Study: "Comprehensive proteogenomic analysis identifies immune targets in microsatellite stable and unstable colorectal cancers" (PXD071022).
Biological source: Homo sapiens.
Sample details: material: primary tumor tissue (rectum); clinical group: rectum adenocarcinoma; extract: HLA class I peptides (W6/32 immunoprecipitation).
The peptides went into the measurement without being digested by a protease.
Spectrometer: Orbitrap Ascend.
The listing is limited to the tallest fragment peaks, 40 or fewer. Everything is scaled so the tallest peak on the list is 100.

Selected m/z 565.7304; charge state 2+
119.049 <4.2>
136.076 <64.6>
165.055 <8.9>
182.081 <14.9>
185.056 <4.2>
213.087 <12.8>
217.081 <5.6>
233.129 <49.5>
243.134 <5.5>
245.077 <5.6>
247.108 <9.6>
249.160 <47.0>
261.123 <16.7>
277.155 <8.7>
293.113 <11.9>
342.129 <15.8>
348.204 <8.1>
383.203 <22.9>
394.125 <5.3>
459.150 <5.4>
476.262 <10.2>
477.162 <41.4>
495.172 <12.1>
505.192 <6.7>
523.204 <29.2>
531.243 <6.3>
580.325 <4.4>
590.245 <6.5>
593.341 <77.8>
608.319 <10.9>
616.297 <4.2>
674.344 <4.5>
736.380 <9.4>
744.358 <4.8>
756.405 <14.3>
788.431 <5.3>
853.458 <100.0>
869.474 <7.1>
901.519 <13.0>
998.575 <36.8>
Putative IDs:
  DDYTIPDEY (prob. 99%)
Molecular formula: C50H67N9O21; Intensity explained: 28%; Bonds covered: 4 of 8; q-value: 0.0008; Organism: Homo sapiens
Peak assignments: y1 182.081, y4 523.204, b3 394.125, b4 495.172, y2-H2O 293.113, y4-H2O 505.192, b4-H2O 477.162, b5-H2O 590.245, int(PDE) 342.129, Y immonium 136.076